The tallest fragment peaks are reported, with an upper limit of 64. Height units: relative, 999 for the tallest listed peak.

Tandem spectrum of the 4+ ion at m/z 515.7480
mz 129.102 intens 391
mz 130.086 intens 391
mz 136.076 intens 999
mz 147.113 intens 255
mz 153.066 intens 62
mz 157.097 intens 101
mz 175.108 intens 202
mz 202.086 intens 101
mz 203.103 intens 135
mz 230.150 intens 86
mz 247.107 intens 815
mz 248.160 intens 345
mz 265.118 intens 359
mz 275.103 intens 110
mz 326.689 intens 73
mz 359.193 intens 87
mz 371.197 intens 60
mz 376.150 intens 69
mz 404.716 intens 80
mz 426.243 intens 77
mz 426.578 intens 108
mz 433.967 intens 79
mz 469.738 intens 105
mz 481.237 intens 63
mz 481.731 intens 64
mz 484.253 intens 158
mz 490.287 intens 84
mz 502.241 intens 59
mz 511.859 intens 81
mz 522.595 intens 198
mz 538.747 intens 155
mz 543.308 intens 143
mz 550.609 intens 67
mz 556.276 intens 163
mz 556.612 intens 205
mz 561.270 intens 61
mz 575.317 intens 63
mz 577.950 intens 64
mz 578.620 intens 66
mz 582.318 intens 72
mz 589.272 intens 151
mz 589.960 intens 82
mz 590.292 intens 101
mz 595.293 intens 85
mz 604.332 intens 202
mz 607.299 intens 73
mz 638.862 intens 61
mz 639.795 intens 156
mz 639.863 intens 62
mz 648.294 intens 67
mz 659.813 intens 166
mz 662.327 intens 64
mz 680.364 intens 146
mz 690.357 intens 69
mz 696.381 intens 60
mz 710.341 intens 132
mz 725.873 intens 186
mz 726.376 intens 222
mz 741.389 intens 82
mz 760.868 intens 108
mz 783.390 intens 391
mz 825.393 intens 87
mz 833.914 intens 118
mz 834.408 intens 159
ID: EYTTDAGRVYYHNIETK
Confidence: 99%
Elemental formula: C91H134N24O31 | Calculated mass: 2058.9647 Da | Bonds covered: 10 of 16 | Protein match: Pre-mRNA-processing factor 40 homolog A isoform X1 (LOC113497376, A0A7E5VX70)
Assignments: y1 (147.11); y2 (248.16); y4 (490.29); y5 (604.33); y6 (741.39); y6(2+) (371.20); y11(2+) (690.36); y12(2+) (725.87); y12(3+) (484.25); y13(2+) (783.39); y13(3+) (522.60); y14(2+) (833.91); y14(3+) (556.28); y15(3+) (589.96); y1-H2O (129.10); y1-NH3 (130.09); y2-H2O (230.15); y3-H2O (359.19); y14-NH3(2+) (825.39); b2-H2O (275.10); b3-H2O (376.15); a2 (265.12); internal TT-CO (175.11); internal TT (203.10); imm(Y) (136.08); y14(3+) M+1 (556.61); y15(3+) M+1 (590.29); y12(2+) M+1 (726.38)

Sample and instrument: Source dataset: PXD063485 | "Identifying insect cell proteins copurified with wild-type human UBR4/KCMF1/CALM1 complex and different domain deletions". Organism: Trichoplusia ni. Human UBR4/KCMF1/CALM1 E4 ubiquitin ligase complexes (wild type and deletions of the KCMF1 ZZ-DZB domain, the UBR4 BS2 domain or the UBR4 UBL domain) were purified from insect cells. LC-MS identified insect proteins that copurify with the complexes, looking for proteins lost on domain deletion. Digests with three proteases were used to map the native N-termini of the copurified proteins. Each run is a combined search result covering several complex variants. Sample details: strain: High Five cells; material: purified recombinant human UBR4/KCMF1/CALM1 complex with copurified insect proteins; extract: HisTrap affinity and size-exclusion purification. The protein sample was treated with trypsin for digestion. MS2 spectra: HCD, acquired on Orbitrap Exploris 480.